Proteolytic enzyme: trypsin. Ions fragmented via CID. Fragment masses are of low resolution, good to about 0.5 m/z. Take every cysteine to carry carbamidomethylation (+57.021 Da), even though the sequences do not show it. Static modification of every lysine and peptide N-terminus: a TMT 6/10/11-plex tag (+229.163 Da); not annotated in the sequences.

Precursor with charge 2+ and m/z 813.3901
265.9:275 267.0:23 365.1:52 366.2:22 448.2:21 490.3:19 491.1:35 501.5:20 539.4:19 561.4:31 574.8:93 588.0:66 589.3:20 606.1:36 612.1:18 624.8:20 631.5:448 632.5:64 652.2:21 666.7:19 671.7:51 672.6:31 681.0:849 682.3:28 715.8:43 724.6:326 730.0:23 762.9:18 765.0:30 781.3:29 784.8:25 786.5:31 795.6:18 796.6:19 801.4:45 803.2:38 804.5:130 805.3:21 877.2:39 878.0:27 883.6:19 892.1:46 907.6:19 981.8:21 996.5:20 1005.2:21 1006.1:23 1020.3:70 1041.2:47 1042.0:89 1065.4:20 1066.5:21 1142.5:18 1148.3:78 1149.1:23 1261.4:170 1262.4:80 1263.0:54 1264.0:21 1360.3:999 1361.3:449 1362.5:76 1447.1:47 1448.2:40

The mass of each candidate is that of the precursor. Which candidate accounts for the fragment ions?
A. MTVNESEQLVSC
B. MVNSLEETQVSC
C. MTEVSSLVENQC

Final answer: A, MTVNESEQLVSC. Series b and y, matched ions: 11 for A, 6 for B and 1 for C.

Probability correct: 99%
What each peak is:
y2 265.9
y3 365.1
b3 561.4
y5 606.1
b7 1020.3
b8 1148.3
b8 iso1 1149.1
b9 1261.4
b9 iso1 1262.4
b10 1360.3
b10 iso1 1361.3